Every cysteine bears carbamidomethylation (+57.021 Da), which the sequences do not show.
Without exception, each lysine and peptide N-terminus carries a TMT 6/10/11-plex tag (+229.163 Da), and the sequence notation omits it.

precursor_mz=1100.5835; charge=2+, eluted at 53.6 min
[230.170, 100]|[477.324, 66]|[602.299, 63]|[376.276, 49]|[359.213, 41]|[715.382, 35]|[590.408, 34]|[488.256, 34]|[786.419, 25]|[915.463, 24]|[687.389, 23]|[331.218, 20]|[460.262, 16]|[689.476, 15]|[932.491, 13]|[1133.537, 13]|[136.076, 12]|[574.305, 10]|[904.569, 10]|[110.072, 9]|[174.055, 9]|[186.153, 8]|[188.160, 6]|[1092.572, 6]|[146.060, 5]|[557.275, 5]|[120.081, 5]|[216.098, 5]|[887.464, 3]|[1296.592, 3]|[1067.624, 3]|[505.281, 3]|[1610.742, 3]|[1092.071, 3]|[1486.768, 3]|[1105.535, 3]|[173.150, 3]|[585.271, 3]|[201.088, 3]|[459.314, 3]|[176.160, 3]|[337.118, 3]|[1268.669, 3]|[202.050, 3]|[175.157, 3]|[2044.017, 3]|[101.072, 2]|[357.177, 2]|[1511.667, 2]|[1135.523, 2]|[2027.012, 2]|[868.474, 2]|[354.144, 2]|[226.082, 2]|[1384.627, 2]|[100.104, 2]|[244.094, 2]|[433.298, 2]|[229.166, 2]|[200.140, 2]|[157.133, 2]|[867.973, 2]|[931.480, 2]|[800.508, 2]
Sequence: EENLAEW[Dioxidation]YSQVITK
Confidence in the match: 0.90
Modifications: dioxidation on W7
Elemental formula: C93[13C]8H156N20[15N]2O32
Mass error: +2.7 ppm
Bonds covered: 12 of 13
Source protein: Bifunctional glutamate/proline--tRNA ligase (Eprs1, Q8CGC7)
Protein positions: 1021-1034
Measured neutral mass: 2199.152 Da
Peak identities: 101.072 (immonium Q), 136.076 (immonium Y), 201.088 (int AE), 216.098 (int SQ), 226.082 (int EN-H2O), 230.170 (cleaved tag), 244.094 (int EN), 331.218 (a1), 357.177 (int ENL), 359.213 (b1), 376.276 (y1), 459.314 (y2-H2O), 460.262 (a2), 477.324 (y2), 488.256 (b2), 574.305 (a3), 585.271 (b3-NH3), 590.408 (y3), 602.299 (b3), 687.389 (a4), 689.476 (y4), 715.382 (b4), 786.419 (b5), 800.508 (y5-NH3), 887.464 (a6), 904.569 (y6), 915.463 (b6), 1067.624 (y7), 1092.071 (precursor-NH3++), 1092.572 (precursor-NH3++ isotope), 1105.535 (a7), 1133.537 (b7), 1268.669 (y8-NH3), 1296.592 (b8), 1610.742 (b11)

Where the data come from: The sample analysed here came from Mus musculus. The sample: strain: C57BL/6 background; material: tibialis anterior muscle; health: mixed: healthy and Duchenne muscular dystrophy models; time: 80 weeks of age; multiplexed genotypes: wild type, mdx, mdx52 (3 mice each); fraction: IEF fraction 31. Protein cleavage by trypsin. The instrument in this experiment was Q Exactive; ions were fragmented by HCD.